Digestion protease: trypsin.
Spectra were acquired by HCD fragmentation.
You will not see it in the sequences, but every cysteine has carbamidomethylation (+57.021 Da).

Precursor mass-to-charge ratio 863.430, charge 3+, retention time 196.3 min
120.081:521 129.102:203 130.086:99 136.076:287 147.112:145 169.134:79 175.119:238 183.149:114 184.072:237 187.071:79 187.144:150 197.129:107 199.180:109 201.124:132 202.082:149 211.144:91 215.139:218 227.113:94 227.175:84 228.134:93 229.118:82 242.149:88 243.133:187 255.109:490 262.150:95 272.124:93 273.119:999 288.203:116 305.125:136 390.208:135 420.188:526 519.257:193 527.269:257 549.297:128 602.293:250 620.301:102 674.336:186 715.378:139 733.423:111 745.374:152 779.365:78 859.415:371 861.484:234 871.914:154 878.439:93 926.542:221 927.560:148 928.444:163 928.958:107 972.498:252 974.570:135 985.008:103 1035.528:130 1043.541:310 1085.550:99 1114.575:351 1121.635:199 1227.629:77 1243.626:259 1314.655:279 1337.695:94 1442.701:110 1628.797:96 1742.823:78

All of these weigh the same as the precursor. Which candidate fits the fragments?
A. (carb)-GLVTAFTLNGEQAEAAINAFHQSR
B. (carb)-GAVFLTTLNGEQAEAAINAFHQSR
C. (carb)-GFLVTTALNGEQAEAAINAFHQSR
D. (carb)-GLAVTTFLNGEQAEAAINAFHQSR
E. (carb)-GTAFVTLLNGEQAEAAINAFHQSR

The answer is (carb)-GTAFVTLLNGEQAEAAINAFHQSR, option E.

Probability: 99%
Peaks accounted for: 175.119: y1; 262.150: y2; 390.208: y3; 527.269: y4; 674.336: y5; 745.374: y6; 859.415: y7; 972.498: y8; 1043.541: y9; 1114.575: y10; 1243.626: y11; 1314.655: y12; 1442.701: y13; 1628.797: y15; 1742.823: y16; 871.914: y16²⁺; 928.444: y17²⁺; 985.008: y18²⁺; 1035.528: y19²⁺; 202.082: b2; 273.119: b3; 420.188: b4; 519.257: b5; 620.301: b6; 184.072: b2-H2O; 255.109: b3-H2O; 602.293: b6-H2O; 715.378: b7-H2O; 187.071: internal GE; 187.144: internal TL-CO; 197.129: internal TL-H2O; 199.180: internal LL-CO; 201.124: internal VT; 215.139: internal TL; 227.175: internal LL; 228.134: internal LN; 272.124: internal AEA; 120.081: imm(F)